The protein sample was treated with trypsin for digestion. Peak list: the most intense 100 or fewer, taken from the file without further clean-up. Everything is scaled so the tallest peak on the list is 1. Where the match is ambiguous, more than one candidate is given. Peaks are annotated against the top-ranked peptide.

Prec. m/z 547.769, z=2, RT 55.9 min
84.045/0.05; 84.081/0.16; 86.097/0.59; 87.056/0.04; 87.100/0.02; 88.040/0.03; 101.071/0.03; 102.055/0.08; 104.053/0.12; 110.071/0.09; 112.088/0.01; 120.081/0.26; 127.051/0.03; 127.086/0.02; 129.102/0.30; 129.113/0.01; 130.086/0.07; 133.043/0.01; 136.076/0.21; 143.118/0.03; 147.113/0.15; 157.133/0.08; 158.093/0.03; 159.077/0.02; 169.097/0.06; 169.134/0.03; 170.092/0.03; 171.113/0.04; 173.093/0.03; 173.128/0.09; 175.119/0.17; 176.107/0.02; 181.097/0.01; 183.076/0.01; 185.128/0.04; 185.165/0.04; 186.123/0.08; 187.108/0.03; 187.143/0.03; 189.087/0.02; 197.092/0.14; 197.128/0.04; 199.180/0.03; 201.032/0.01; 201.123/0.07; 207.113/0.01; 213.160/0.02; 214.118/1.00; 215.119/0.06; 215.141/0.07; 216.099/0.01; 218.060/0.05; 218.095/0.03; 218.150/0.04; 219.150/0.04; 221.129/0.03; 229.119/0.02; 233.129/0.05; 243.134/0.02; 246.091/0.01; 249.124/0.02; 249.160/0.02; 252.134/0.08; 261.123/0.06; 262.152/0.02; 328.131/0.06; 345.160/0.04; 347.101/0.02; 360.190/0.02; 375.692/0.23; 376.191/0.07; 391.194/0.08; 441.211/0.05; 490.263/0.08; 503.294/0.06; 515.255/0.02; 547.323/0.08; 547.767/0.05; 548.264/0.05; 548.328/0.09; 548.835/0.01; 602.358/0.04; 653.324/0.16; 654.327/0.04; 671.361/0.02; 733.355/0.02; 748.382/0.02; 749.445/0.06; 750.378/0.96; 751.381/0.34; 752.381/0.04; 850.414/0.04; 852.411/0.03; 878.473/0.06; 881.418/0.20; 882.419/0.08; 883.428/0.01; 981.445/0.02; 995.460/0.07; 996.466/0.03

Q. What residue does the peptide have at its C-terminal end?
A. R (arginine).

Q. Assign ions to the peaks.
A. Imm-E-H2O (84.045); Imm-N (87.056); Imm-E (102.055); Imm-M (104.053); Imm-R-NH3 (112.088); Imm-R (129.113); Imm-Y (136.076); y1-NH3 (158.093); internal VS-H2O (169.097); y1 (175.119); a2 (186.123); internal VS (187.108); b2-NH3 (197.092); b2 (214.118); internal NM-CO (218.095); internal PY-CO (233.129); internal NM (246.091); internal PY (261.123); b3-NH3 (328.131); b3 (345.160); internal PYV (360.190); y6++ (375.692); y6++ isotope (376.191); y3 (391.194); y7++ (441.211); y4 (490.263); parent++ (547.767); parent++ isotope (548.264); y5 (653.324); y5 isotope (654.327); y6-NH3 (733.355); y6 (750.378); y6 isotope (751.381); y6 2nd isotope (752.381); y7 (881.418); y7 isotope (882.419); y7 2nd isotope (883.428); y8 (995.460); y8 isotope (996.466)

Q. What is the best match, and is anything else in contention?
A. VNMPYVSER
Estimated confidence: very strong
Further peaks fit a co-eluting peptide: GC[Carbamidomethyl]EFVLQSR/2 at m/z 548.27, with b2 (218.060); y2 (262.152); b3 (347.101); y4 (503.294); y5 (602.358); y7 (878.473)